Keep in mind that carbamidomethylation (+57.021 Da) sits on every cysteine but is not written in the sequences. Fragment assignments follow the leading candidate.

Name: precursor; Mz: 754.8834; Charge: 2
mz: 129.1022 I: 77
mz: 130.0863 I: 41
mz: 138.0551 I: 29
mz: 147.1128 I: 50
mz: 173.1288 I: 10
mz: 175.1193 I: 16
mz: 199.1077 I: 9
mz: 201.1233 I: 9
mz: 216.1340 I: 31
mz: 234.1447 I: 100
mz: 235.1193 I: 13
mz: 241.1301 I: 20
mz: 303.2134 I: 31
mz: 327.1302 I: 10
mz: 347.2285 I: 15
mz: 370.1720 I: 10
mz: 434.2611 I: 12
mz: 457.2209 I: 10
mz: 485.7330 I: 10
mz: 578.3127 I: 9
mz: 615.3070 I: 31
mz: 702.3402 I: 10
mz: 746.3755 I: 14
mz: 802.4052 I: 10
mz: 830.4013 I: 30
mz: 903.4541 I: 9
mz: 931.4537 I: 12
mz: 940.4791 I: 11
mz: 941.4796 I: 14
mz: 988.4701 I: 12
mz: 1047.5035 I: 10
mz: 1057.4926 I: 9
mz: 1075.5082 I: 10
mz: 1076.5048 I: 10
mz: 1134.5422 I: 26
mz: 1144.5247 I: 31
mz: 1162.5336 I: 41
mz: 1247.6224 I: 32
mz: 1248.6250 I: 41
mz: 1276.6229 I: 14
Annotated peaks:
y(1) +K	147.1128
y(2) +S	234.1447
y(3) +I	347.2285
y(4) +S	434.2611
y(6) +GS	578.3127
b(5)	615.3070
b(6) +S	702.3402
b(7) +Q	830.4013
b(8) +T	931.4537
b(9) +G	988.4701
b(10) +S	1075.5082
b(11) +S	1162.5336
y(1)-H2O	129.1022
y(1)-NH3	130.0863
y(2)-H2O	216.1340
b(2)-NH3	241.1301
b(3)-NH3	370.1720
b(8)-H2O²⁺	457.2209
b(9)-H2O²⁺	485.7330
b(10)-H2O	1057.4926
b(11)-H2O	1144.5247
a(7)	802.4052
a(8)	903.4541
a(10)	1047.5035
a(11)	1134.5422
SI-CO internal	173.1288
SI internal	201.1233
b(10) isotope	1076.5048
Proposed peptide: TREVESQTGSSISK
Probability: 0.99
Competing matches: none in contention
Mods: none
Molecular formula: C60H105N19O26
Theoretical neutral mass: 1507.7478 Da
Precursor error: +2.9 ppm
Bonds covered: 9 of 13
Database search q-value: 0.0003
Taxon: Treponema denticola

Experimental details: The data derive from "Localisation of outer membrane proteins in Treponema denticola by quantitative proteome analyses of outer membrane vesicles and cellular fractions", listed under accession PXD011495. This one is from Treponema denticola ATCC 35405. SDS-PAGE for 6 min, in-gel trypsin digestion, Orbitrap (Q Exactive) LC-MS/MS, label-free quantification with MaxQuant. Experimental condition: strain: ATCC 35405. enzyme=trypsin. Instrument: Q Exactive, HCD.